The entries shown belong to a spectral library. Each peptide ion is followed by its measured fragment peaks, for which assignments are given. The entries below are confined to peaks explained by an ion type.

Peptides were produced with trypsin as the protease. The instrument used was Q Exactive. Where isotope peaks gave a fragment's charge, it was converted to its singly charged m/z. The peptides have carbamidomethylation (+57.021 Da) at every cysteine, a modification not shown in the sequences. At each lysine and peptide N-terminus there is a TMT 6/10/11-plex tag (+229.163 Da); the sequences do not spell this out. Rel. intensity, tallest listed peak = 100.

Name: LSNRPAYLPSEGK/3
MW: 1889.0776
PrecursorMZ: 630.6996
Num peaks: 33
136.076 27 immonium Y
230.170 92 tag ion
315.259 7 a1
332.161 8 int. PAY
342.206 5 b4-NH3²⁺
343.254 13 b1
376.276 18 y1
430.287 8 b2
433.298 31 y2
544.329 11 b3
562.340 16 y3
649.373 32 y4
672.435 8 a4
683.404 27 b4-NH3
700.430 14 b4
746.425 78 y5
780.456 16 b5-NH3
840.526 11 a6
851.495 29 b6-NH3
859.510 7 y6
868.521 8 b6
1003.590 41 a7
1014.558 16 b7-NH3
1031.584 16 b7
1116.674 47 a8
1127.642 6 b8-NH3
1144.669 18 b8
1190.662 10 y9
1241.720 4 b9
1429.801 11 a11
1457.795 9 b11
1547.841 8 y12
1890.086 100 prec
How sure: confident, 99%